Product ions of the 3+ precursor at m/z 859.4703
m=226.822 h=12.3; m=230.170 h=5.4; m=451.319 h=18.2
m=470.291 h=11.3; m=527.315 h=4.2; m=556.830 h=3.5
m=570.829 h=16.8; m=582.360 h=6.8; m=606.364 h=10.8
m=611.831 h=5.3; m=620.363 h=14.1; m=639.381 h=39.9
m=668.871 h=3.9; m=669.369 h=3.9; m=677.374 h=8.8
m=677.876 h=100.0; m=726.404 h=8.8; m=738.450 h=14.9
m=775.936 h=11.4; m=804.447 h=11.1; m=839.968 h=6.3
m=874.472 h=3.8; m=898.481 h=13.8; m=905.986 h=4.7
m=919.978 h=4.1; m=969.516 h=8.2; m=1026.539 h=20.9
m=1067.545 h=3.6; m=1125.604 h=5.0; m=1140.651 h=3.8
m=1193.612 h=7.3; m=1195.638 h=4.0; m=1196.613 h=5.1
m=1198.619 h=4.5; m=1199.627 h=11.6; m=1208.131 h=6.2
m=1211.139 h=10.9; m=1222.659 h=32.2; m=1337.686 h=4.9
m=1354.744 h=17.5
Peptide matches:
1. (tmtpro)-SK(tmtpro)DNSVDPVGAC(cam)VGMK(tmtpro) (high)
Mods: a TMTpro tag on the N-terminus, a TMTpro tag on K2, carbamidomethylation on C12 and a TMTpro tag on K16
Theoretical neutral mass: 2575.3920 Da
Precursor error: -1.1 ppm
Backbone bonds with an ion: 13 of 15
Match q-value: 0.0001
Protein match: Transcription termination/antitermination protein NusA (nusA, Q6MMS7)
Residues: 245-260
Species: Bdellovibrio bacteriovorus
Neutral mass: 2575.389 Da
Order not shown by the fragments: S1-D3
Peak assignments:
m=226.822 h=12.3 (unassigned); m=230.170 h=5.4 (unassigned); m=451.319 h=18.2 (y1)
m=470.291 h=11.3 (b3^2); m=527.315 h=4.2 (b4^2); m=556.830 h=3.5 (unassigned)
m=570.829 h=16.8 (b5^2); m=582.360 h=6.8 (y2); m=606.364 h=10.8 (unassigned)
m=611.831 h=5.3 (y9^2); m=620.363 h=14.1 (b6^2); m=639.381 h=39.9 (y3)
m=668.871 h=3.9 (b7-H2O^2); m=669.369 h=3.9 (b7-NH3^2); m=677.374 h=8.8 (unassigned)
m=677.876 h=100.0 (b7^2); m=726.404 h=8.8 (b8^2); m=738.450 h=14.9 (y4)
m=775.936 h=11.4 (b9^2); m=804.447 h=11.1 (b10^2); m=839.968 h=6.3 (b11^2)
m=874.472 h=3.8 (unassigned); m=898.481 h=13.8 (y5); m=905.986 h=4.7 (unassigned)
m=919.978 h=4.1 (b12^2); m=969.516 h=8.2 (y6); m=1026.539 h=20.9 (y7)
m=1067.545 h=3.6 (unassigned); m=1125.604 h=5.0 (y8); m=1140.651 h=3.8 (b5)
m=1193.612 h=7.3 (unassigned); m=1195.638 h=4.0 (unassigned); m=1196.613 h=5.1 (unassigned)
m=1198.619 h=4.5 (unassigned); m=1199.627 h=11.6 (unassigned); m=1208.131 h=6.2 (unassigned)
m=1211.139 h=10.9 (unassigned); m=1222.659 h=32.2 (y9); m=1337.686 h=4.9 (y10)
m=1354.744 h=17.5 (b7)

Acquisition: Species sampled: Bdellovibrio bacteriovorus HD100. Experimental condition: strain: HD100 and K-12 MG1655; material: cell pellet; genotype: wild type; medium: Ca/HEPES buffer. Proteins were subjected to digestion with trypsin. The mass spectrometer used for acquisition was Orbitrap Fusion Lumos.